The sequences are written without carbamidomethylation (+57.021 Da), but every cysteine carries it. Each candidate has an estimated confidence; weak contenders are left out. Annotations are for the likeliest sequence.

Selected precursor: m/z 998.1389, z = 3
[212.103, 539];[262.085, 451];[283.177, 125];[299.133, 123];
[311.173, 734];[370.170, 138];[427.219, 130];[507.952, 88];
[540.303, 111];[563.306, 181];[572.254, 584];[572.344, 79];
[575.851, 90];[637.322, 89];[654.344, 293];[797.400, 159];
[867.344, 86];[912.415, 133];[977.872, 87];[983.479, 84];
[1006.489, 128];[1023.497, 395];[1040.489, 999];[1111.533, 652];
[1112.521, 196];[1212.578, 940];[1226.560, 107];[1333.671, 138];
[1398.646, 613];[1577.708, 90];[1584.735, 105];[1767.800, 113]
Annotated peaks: 1040.489 (y10), 1212.578 (y12), 311.173 (internal PNV), 1111.533 (b10), 1398.646 (y13), 572.254 (b5), 212.103 (internal PN), 262.085 (b2), 654.344 (internal PSELLN), 563.306 (y5), 797.400 (y7), 370.170 (internal PSNA), 912.415 (y8), 427.219 (internal PSEL), 299.133 (internal NPS), 1767.800 (y17), 540.303 (internal PSELL), 1577.708 (b15-NH3), 983.479 (y9)
Candidate sequences:
* TCPNVPSELLNPSNAWTAGADSFSTEVK: strong
Calculated mass: 2991.3920 Da; Precursor error: +1.0 ppm; Intensity explained: 80%; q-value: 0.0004; Observed mass: 2991.395 Da; Residues the ladder does not order: T1-C2, P3-V5, P6-L10, P12-A15, T17-A18, S22-F23, S24-K28

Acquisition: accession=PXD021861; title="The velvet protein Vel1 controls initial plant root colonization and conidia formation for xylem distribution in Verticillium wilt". Biological source: Verticillium dahliae JR2. Experimental condition: strain: JR2; material: mycelium; medium: potato dextrose medium; time: 72 h growth; extract: GFP-Trap affinity pull-down. The proteins were cleaved with trypsin. Source instrument: Q Exactive HF. Fragment m/z values are singly charged equivalents where a charge could be assigned, and as recorded otherwise.